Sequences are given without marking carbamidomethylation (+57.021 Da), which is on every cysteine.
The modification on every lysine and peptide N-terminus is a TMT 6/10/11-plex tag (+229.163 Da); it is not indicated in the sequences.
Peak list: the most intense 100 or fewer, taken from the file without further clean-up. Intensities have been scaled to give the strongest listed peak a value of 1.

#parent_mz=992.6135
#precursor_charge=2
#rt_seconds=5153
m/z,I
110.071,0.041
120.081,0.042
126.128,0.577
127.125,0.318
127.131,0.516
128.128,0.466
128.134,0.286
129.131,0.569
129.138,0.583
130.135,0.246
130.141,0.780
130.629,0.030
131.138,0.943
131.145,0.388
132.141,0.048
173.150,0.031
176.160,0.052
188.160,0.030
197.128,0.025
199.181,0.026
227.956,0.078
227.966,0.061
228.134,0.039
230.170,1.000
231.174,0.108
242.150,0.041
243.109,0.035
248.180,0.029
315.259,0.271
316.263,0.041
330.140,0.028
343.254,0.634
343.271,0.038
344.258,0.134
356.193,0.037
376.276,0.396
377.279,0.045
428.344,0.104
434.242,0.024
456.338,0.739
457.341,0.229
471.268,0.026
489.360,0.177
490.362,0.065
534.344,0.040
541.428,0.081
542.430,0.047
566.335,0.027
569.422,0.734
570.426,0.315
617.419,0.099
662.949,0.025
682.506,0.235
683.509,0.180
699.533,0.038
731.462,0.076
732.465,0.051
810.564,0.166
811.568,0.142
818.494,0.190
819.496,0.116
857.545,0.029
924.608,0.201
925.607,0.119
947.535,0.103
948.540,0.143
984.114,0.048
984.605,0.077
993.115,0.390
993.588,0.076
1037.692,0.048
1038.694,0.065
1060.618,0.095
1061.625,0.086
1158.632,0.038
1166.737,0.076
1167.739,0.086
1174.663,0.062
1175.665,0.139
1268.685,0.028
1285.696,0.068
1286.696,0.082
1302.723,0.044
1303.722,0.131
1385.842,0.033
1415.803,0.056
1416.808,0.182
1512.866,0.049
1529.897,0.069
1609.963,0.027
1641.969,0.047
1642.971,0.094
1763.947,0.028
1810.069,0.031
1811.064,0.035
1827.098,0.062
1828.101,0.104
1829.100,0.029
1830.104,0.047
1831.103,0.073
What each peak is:
y(1)	376.276
y(2)	489.360
y(3)	617.419
y(4)	731.462
y(5)	818.494
y(6)	947.535
y(7)	1060.618
y(8)	1174.663
y(9)	1302.723
y(10)	1415.803
y(12)	1641.969
b(1)	343.254
b(2)	456.338
b(3)	569.422
b(4)	682.506
b(5)	810.564
b(6)	924.608
b(7)	1037.692
b(8)	1166.737
y(9)-NH3	1285.696
a(1)	315.259
a(2)	428.344
a(3)	541.428
NI internal	228.134
IQ internal	242.150
QN internal	243.109
SNQ internal	330.140
IQN internal	356.193
intact tag	230.170
reporter	126.128
reporter	127.125
reporter	127.131
reporter	128.128
reporter	128.134
reporter	129.131
reporter	129.138
reporter	130.135
reporter	130.141
reporter	131.138
reporter	131.145
reporter+i	132.141
intact tag+i	231.174
a(1)+i	316.263
b(1)+i	344.258
y(1)+i	377.279
b(2)+i	457.341
y(2)+i	490.362
a(3)+i	542.430
b(3)+i	570.426
b(4)+i	683.509
y(4)+i	732.465
b(5)+i	811.568
y(5)+i	819.496
b(6)+i	925.607
y(7)+i	1061.625
b(8)+i	1167.739
y(9)-NH3+i	1286.696
Best candidate: LLLIQNIESNQLK (very strong, 99%)
Chemical formula: C84[13C]8H160N20[15N]2O25
Cleavages seen: 12 of 12
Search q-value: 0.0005
Specificity: one end was not made by the enzyme

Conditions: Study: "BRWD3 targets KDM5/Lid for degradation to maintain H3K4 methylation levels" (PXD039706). Taxon: Drosophila melanogaster. Digestion protease: trypsin. Note that the data were acquired on Orbitrap Fusion with HCD fragmentation.